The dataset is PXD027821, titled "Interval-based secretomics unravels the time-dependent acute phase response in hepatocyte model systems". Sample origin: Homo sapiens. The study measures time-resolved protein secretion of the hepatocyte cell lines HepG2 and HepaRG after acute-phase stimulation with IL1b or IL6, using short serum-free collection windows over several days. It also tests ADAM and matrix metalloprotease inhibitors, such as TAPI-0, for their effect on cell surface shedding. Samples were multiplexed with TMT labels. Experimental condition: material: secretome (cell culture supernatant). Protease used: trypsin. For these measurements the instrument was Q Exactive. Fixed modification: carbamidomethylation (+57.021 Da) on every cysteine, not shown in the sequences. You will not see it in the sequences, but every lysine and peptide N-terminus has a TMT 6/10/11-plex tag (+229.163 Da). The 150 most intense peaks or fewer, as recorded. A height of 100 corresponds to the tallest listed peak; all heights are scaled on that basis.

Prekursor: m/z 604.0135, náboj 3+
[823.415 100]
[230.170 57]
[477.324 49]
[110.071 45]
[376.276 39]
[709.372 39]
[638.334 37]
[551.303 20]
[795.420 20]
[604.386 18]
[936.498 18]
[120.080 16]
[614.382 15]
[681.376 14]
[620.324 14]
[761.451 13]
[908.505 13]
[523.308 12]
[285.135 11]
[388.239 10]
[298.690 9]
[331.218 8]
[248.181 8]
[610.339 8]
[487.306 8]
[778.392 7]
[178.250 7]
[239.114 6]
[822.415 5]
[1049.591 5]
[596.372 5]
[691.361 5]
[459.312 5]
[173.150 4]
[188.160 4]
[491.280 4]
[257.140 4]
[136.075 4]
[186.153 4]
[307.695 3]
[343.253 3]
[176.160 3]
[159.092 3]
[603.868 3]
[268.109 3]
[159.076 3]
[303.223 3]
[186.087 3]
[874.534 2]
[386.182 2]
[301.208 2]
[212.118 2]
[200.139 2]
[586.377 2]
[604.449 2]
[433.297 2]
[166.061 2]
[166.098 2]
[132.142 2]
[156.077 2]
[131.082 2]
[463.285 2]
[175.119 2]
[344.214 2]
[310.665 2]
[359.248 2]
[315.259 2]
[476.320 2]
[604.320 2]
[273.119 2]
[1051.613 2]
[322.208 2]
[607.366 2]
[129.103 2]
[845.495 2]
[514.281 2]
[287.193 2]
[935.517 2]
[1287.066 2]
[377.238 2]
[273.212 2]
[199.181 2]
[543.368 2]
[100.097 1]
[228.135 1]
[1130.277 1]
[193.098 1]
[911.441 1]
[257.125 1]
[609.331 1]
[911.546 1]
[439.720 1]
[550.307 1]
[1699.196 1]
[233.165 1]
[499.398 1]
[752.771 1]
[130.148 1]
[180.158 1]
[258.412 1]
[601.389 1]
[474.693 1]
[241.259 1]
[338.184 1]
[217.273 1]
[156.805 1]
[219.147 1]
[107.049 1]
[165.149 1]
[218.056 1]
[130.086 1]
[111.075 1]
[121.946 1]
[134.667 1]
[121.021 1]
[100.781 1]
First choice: TGYSANIIFHTK (99%)
Chemical formula: C78[13C]8H134N18[15N]2O22
Theoretical neutral mass: 1809.0191 Da
Precursor mass error: -0.2 ppm
Cleavages seen: 11 of 11
Protein match: Oxysterol-binding protein-related protein 9 (OSBPL9, Q96SU4)
Neutral mass: 1809.019 Da
Stretches of unproven order: none
Explained peaks: 376.276 [y1 +K], 477.324 [y2 +T], 614.382 [y3 +H], 307.695 [y3++], 761.451 [y4 +F], 874.534 [y5 +I], 331.218 [b1 +T], 388.239 [b2 +G], 551.303 [b3 +Y], 638.334 [b4 +S], 709.372 [b5 +A], 823.415 [b6 +N], 936.498 [b7 +I], 1049.591 [b8 +I], 359.248 [y1-NH3], 459.312 [y2-H2O], 596.372 [y3-H2O], 298.690 [y3-H2O++], 620.324 [b4-H2O], 691.361 [b5-H2O], 303.223 [a1], 523.308 [a3], 610.339 [a4], 681.376 [a5], 795.420 [a6], 908.505 [a7], 131.082 [internal-SA-CO], 159.076 [internal-SA], 186.087 [internal-AN], 200.139 [internal-NI-CO], 228.135 [internal-NI], 239.114 [internal-HT], 257.140 [internal-FH-CO], 273.119 [internal-SAN], 285.135 [internal-FH], 386.182 [internal-FHT], 110.071 [immonium H], 120.080 [immonium F], 136.075 [immonium Y], 230.170 [intact tag], 130.148 [reporter ion], 111.075 [immonium H 13C]